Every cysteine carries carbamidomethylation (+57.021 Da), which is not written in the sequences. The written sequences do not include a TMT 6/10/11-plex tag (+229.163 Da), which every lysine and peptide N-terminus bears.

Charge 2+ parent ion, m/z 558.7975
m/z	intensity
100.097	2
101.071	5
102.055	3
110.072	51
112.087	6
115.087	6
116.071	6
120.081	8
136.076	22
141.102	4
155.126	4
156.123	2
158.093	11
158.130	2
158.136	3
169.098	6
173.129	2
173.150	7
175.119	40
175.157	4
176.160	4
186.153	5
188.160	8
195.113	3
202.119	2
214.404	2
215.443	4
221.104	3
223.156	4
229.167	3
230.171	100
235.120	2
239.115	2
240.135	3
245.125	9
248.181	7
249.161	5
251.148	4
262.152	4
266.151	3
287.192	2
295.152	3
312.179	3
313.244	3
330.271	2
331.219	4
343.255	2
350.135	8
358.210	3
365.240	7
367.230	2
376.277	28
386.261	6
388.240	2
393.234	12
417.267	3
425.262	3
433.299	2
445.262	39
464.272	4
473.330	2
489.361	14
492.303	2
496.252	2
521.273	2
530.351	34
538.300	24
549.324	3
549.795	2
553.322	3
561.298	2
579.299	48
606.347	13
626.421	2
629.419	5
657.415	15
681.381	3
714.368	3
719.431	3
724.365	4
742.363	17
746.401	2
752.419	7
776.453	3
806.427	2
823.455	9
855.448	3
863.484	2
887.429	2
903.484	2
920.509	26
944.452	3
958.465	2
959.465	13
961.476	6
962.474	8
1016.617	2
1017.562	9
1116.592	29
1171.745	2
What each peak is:
y1 +R	175.119
y2 +S	262.152
y4 +YI	538.300
y6 +AD	724.365
b1 +Y	393.234
b2 +A	464.272
b3 +D	579.299
b4 +Y	742.363
b5 +I	855.448
y1-NH3	158.093
y2-NH3	245.125
y3-NH3	358.210
y4-NH3	521.273
a1	365.240
a4	714.368
p-H2O++	549.795
p	1116.592
int ADY	350.135
R-NH3 immonium	112.087
Y immonium	136.076
whole tag	230.171
Candidates, best first:
* YADYISR: probable, 95%
PTMs: only the fixed ones; Calculated mass: 1115.5814 Da; Precursor mass error: -0.9 ppm; Bonds covered: 6 of 6; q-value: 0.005; From protein: Sentrin-specific protease 2 (SENP2, Q9HC62); Protein positions: 555-561; Measured neutral mass: 1115.580 Da; Order not shown by the fragments: none

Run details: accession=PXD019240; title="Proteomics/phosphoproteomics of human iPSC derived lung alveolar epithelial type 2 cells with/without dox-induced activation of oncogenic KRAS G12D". Species sampled: Homo sapiens. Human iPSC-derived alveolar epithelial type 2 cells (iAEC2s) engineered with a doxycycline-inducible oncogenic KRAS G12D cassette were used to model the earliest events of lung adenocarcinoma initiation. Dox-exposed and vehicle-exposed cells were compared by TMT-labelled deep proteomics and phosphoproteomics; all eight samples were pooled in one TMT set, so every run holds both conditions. Recorded for this sample: strain: iPSC line with NKX2-1 GFP and SFTPC tdTomato reporters; material: iPSC-derived alveolar epithelial type 2 cells; genotype: doxycycline-inducible KRAS G12D in AAVS1; extract: whole proteome; tmt mix: doxycycline vs vehicle. Cleavage enzyme: trypsin. Mass spectrometer: Q Exactive HF-X. Peaks come from MaxQuant's processed lists, in which most multiply charged fragments are given as 1+.